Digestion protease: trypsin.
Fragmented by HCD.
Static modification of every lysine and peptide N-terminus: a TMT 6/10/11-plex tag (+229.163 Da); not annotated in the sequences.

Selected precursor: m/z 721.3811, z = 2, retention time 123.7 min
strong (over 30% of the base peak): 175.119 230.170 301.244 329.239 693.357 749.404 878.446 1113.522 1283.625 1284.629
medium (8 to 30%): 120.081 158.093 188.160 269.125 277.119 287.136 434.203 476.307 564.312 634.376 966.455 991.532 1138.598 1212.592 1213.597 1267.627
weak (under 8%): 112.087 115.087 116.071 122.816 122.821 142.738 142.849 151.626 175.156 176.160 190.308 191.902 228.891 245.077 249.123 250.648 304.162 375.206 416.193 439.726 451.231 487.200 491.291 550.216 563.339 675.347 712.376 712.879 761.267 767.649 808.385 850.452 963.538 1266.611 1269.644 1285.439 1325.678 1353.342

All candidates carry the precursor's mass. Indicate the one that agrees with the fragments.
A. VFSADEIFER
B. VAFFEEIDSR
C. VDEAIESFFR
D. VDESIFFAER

A, i.e. VFSADEIFER.

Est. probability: 0.99
Ion assignments:
y1 +R 175.12
y2 +E 304.16
y3 +F 451.23
y4 +I 564.31
y5 +E 693.36
y6 +D 808.39
y8 +SA 966.46
y9 +F 1113.52
b1 +V 329.24
b2 +F 476.31
b3 +S 563.34
b4 +A 634.38
b5 +D 749.40
b6 +E 878.45
b7 +I 991.53
b8 +F 1138.60
y1-NH3 158.09
y2-NH3 287.14
y3-NH3 434.20
y5-H2O 675.35
a1 301.24
a6 850.45
a7 963.54
precursor-H2O++ 712.38
internal DE 245.08
internal FE-CO 249.12
internal FE 277.12
immonium R-NH3 112.09
immonium F 120.08
cleaved tag 230.17
precursor-H2O++ M+1 712.88